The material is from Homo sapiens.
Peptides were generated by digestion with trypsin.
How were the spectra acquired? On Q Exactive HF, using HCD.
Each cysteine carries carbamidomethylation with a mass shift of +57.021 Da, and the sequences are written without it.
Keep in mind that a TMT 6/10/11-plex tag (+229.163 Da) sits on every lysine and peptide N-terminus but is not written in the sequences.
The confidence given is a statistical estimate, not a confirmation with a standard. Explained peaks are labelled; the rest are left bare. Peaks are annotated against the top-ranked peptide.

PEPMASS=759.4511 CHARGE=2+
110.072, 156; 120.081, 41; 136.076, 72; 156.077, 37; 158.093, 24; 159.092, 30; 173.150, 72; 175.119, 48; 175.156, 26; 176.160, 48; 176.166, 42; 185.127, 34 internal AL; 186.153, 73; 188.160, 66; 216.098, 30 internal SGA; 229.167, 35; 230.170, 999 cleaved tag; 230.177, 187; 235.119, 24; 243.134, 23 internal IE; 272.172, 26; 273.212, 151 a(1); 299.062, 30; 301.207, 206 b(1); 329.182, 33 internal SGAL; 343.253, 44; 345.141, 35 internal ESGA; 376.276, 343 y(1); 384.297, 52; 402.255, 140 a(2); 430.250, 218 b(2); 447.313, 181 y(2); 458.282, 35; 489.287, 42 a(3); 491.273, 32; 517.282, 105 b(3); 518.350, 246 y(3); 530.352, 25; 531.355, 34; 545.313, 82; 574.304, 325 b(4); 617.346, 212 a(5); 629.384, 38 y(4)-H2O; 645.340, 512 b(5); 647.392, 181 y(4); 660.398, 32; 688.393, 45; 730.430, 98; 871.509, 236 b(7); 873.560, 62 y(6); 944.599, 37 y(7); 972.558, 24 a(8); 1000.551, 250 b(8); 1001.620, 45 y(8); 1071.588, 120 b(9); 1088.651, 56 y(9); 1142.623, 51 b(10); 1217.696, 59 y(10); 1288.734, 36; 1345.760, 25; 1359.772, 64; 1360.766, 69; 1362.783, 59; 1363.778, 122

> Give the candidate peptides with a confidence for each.
AESGALIEAAK
Confidence in the match: very strong
Runners-up: -

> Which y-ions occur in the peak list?
y1, y2, y3, y4, y6, y7, y8, y9 and y10.